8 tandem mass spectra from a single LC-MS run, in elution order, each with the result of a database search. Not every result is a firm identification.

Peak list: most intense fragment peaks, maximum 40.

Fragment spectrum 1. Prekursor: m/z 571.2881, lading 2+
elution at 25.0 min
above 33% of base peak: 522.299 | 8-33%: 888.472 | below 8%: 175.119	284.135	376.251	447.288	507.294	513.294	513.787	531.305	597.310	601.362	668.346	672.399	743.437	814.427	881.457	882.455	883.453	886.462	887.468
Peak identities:
175.12: y1
376.25: b1
447.29: b2
522.30: precursor-H3PO4^2+
597.31: y7-H3PO4
601.36: b4
668.35: y8-H3PO4
672.40: b5
743.44: b6
First choice: (tmtpro)-AAPGAAGS(ph)R
Reliability: 99%
PTMs: a TMTpro tag on the N-terminus and phosphorylation on S8
Calculated mass: 1140.5613 Da
Cleavages seen: 6 of 8
Order not fixed by the main ion series: P3-G4, G7-S8

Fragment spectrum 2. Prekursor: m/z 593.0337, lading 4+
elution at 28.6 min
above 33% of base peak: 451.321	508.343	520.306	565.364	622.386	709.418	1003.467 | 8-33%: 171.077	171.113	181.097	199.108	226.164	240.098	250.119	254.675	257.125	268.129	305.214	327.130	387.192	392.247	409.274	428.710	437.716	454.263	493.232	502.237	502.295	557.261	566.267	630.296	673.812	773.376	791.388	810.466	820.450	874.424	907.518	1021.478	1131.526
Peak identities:
171.11: int(PT-CO)
181.10: int(PT-H2O)
199.11: int(PT)
226.16: y1^2+
254.68: y2^2+
257.13: int(QQ)
305.21: whole tag
392.25: b1
451.32: y1
454.26: y7^2+
502.30: b2-H2O
508.34: y2
520.31: b2
565.36: y3
622.39: y4
709.42: y5
791.39: b5-H3PO4
810.47: y6
907.52: y7
1021.48: b7-H3PO4
First choice: (tmtpro)-SQSS(ph)DTEQQSPTSGGGK(tmtpro)
Reliability: 45%
Also possible: (tmtpro)-SQS(ph)SDTEQQSPTSGGGK(tmtpro) 30%; (tmtpro)-SQSSDTEQQS(ph)PTSGGGK(tmtpro) 20%; (tmtpro)-SQSSDT(ph)EQQSPTSGGGK(tmtpro) 10%

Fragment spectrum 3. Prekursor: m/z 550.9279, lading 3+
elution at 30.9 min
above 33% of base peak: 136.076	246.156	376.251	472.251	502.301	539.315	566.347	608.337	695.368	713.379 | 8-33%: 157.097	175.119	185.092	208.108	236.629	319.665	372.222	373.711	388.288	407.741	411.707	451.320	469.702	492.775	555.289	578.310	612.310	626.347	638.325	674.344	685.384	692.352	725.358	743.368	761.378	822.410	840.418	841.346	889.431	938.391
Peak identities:
136.08: Imm-Y
157.10: int(SP-CO)
175.12: y1
185.09: int(SP)
236.63: y4^2+
246.16: y2
376.25: b1
469.70: y8^2+
472.25: y4
539.32: b2
555.29: y5-H3PO4
608.34: b3-H2O
626.35: b3
685.38: a4
695.37: b4-H2O
713.38: b4
743.37: y7-H3PO4
840.42: y8-H3PO4
841.35: y7
938.39: y8
First choice: (tmtpro)-AYSSPSTT(ph)PEAR
Reliability: 70%
Also possible: (tmtpro)-AYSSPS(ph)TTPEAR 25%

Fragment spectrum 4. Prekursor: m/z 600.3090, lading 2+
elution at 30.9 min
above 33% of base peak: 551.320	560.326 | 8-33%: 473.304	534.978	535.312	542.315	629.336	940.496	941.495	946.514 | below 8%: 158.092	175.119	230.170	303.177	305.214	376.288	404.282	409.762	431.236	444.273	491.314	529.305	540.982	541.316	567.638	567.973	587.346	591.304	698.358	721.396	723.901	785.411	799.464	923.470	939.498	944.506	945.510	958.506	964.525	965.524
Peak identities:
158.09: y1-NH3
175.12: y1
303.18: y3
305.21: whole tag
376.29: a1
404.28: b1
431.24: y5
473.30: b2-H3PO4
551.32: precursor-H3PO4^2+
591.30: precursor-H2O^2+
629.34: y7
698.36: y8-H3PO4
799.46: b6-H3PO4
First choice: (tmtpro)-VS(ph)PTGAAGR
Reliability: 98%
PTMs: a TMTpro tag on the N-terminus and phosphorylation on S2
Calculated mass: 1198.6032 Da
Cleavages seen: 5 of 8
Order not fixed by the main ion series: P3-T4, G5-A6, A7-G8

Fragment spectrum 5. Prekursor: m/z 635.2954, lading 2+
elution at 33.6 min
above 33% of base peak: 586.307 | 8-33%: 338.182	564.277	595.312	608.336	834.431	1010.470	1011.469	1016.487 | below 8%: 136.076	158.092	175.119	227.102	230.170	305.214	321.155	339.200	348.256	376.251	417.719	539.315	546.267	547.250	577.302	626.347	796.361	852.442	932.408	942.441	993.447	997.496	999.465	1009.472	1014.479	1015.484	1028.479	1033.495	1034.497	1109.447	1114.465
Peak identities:
136.08: Imm-Y
158.09: y1-NH3
175.12: y1
227.10: int(PE)
305.21: whole tag
321.16: y2-NH3
338.18: y2
348.26: a1
376.25: b1
539.32: b2
546.27: y4-H2O
547.25: y4-NH3
564.28: y4
586.31: precursor-H3PO4^2+
608.34: b3-H3PO4
796.36: y6-H3PO4
834.43: b5-H3PO4
932.41: b5
997.50: b6-H3PO4
First choice: (tmtpro)-AYS(ph)PEYR
Reliability: 99%
PTMs: a TMTpro tag on the N-terminus and phosphorylation on S3
Calculated mass: 1268.5763 Da
Cleavages seen: 5 of 6
Order not fixed by the main ion series: P4-E5

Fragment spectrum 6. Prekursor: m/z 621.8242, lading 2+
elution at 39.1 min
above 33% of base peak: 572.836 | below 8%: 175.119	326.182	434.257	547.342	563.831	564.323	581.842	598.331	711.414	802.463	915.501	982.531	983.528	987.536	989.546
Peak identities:
175.12: y1
434.26: b1
547.34: b2
572.84: precursor-H3PO4^2+
598.33: y6-H3PO4
711.41: y7-H3PO4
802.46: b5
First choice: (tmtpro)-ELPSAVS(ph)R
Reliability: 95%
PTMs: a TMTpro tag on the N-terminus and phosphorylation on S7
Calculated mass: 1241.6342 Da
Cleavages seen: 4 of 7
Order not fixed by the main ion series: P3-A5, V6-S7

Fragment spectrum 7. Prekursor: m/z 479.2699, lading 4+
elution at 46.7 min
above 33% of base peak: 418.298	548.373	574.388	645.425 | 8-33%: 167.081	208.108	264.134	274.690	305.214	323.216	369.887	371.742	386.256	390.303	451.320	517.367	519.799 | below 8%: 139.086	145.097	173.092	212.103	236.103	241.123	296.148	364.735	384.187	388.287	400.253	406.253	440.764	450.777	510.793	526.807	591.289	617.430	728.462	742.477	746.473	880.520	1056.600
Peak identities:
145.10: int(AT-CO)
173.09: int(AT)
274.69: y2^2+
305.21: whole tag
323.22: y3^2+
371.74: y4^2+
390.30: a1
406.25: y5-H2O^2+
418.30: b1
451.32: y1
517.37: b2
548.37: y2
574.39: b3
617.43: a4
645.43: b4
728.46: b5-H3PO4
742.48: y4
First choice: (tmtpro)-LVGAT(ph)ATSSPPPK(tmtpro)
Reliability: 50%
Also possible: (tmtpro)-LVGATATSS(ph)PPPK(tmtpro) 40%; (tmtpro)-LVGATAT(ph)SSPPPK(tmtpro) 5%

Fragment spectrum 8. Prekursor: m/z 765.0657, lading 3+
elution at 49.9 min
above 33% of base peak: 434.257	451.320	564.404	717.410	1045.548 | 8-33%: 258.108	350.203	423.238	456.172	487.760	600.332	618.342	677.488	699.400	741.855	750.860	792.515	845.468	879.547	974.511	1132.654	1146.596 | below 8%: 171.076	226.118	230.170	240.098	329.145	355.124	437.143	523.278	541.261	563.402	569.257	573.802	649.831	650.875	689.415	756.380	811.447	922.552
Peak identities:
240.10: int(QE-H2O)
258.11: int(QE)
329.15: int(QEA)
434.26: b1
451.32: y1
541.26: int(PSVQE)
564.40: y2
600.33: b3-H2O
618.34: b3
677.49: y3
689.42: a4
699.40: b4-H2O
717.41: b4
792.52: y4
845.47: b5
879.55: y5
974.51: b6
1045.55: b7
1146.60: b8
First choice: (tmtpro)-EPSVQEATS(ph)TSDILK(tmtpro)
Reliability: 65%
Also possible: (tmtpro)-EPSVQEATST(ph)SDILK(tmtpro) 30%

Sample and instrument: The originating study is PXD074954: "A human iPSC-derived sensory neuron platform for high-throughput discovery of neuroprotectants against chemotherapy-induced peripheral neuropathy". This sample is of Homo sapiens origin. The study builds a human iPSC-derived sensory neuron model of paclitaxel-induced axon degeneration and screens kinase inhibitors for neuroprotection, identifying STE20 kinases (MAP4K4, MINK1, TNIK) as targets. This dataset holds the 24 high-pH reversed-phase fractions of one TMTpro 18plex phosphoproteome multiplex, in which the compared conditions are mixed within each run. The sample: run type: fraction series; extract: Fe-NTA phosphopeptide enrichment; fraction: 11. Enzyme: trypsin. How were the spectra acquired? On Orbitrap Ascend, using HCD.